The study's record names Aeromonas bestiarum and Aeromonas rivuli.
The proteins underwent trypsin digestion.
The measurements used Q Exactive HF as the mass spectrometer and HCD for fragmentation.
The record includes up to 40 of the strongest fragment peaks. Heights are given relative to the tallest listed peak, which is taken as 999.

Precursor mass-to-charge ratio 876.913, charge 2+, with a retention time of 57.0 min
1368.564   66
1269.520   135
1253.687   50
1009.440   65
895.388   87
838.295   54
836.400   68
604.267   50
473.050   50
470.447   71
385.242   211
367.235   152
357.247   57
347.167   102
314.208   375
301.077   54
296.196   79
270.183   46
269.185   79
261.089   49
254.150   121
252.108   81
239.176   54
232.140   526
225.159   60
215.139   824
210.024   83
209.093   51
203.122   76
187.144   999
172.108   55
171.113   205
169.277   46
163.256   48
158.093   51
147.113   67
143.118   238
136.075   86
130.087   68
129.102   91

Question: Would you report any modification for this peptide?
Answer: Nope.

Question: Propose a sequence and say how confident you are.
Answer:
1. TLVAVMENYQQEDGR [0.99]

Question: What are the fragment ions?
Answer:
232.140: y2
347.167: y3
604.267: y5
895.388: y7
1009.440: y8
1269.520: y10
215.139: b2
314.208: b3
385.242: b4
158.093: y1-17
296.196: b3-18
367.235: b4-18
187.144: a2
357.247: a4
143.118: internal-VA-28
171.113: internal-VA
261.089: internal-ME
270.183: internal-VAV
136.075: immonium Y